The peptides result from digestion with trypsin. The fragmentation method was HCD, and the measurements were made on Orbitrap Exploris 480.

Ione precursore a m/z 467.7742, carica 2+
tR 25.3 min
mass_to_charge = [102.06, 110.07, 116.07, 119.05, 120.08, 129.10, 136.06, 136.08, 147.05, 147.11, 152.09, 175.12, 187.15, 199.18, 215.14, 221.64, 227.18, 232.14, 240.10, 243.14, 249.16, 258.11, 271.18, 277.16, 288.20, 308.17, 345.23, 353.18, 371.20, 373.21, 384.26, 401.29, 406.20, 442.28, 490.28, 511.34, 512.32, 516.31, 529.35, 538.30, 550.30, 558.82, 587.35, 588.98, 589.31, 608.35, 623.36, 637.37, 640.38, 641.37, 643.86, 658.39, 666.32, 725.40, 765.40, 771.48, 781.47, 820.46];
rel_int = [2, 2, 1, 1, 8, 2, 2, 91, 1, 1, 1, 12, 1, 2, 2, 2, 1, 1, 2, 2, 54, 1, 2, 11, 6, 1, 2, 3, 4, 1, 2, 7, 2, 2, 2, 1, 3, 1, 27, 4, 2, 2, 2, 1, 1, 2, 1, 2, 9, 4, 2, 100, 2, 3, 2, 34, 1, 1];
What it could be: {"YLEQLIR": "70%", "YLEQLLR": "25%"}
Mass alone cannot separate the I and L versions.
Measured neutral mass: 933.534 Da
Ions assigned (top candidate):
102.06	E immonium
136.08	Y immonium
175.12	y1
199.18	internal-LI-CO
215.14	internal-LE-CO
227.18	internal-LI
240.10	internal-EQ-H2O
243.14	internal-LE
249.16	a2
258.11	internal-EQ
271.18	y2-NH3
277.16	b2
288.20	y2
353.18	internal-LEQ-H2O
371.20	internal-LEQ
384.26	y3-NH3
401.29	y3
406.20	b3
511.34	y4-H2O
512.32	y4-NH3
529.35	y4
640.38	y5-H2O
658.39	y5
771.48	y6